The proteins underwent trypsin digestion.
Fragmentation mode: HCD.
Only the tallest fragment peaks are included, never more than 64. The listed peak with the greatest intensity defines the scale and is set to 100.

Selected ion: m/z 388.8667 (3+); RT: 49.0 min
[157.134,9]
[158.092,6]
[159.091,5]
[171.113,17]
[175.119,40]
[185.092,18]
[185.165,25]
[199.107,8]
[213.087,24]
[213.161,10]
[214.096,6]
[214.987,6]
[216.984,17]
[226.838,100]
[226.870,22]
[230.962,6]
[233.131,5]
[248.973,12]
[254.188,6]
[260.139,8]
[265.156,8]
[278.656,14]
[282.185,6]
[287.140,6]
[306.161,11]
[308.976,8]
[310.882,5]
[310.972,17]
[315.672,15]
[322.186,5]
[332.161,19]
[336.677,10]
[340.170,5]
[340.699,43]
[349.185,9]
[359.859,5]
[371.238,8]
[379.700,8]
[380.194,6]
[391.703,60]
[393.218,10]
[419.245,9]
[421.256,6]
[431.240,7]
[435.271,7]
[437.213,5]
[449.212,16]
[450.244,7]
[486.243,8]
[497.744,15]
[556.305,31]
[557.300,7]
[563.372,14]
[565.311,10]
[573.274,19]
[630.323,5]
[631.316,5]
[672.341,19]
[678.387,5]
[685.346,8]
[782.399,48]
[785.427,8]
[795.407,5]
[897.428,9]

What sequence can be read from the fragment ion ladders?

For the precursor at m/z 388.8667 in charge state 3+, the neutral mass is 1163.578 Da.

y ladder from the C-terminus, baseline water + proton = 19.018:
y1 175.119: +156.101 = R
y2 306.161: +131.042 = M
y3 419.245: +113.084 = L/I
y4 556.305: +137.060 = H
y5 685.346: +129.041 = E
y6 782.399: +97.053 = P
y7 897.428: +115.029 = D
The last y ion falls 267.16 short of MH+, which corresponds to a gap, not read here

These singly charged ions give only part of the sequence: <gap 267.16>DPEHLMR. Read L as L or I.

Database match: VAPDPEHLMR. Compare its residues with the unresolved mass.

- VAP: calculated 267.158, observed 267.16
The whole peptide comes to 1163.576 Da, against 1163.578 measured.

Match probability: 99%
Assignments: 158.092 y1-NH3, 171.113 b2, 175.119 y1, 278.656 y4(2+), 306.161 y2, 380.194 int EHL, 391.703 y6(2+), 419.245 y3, 449.212 y7(2+), 497.744 y8(2+), 556.305 y4, 685.346 y5, 782.399 y6, 897.428 y7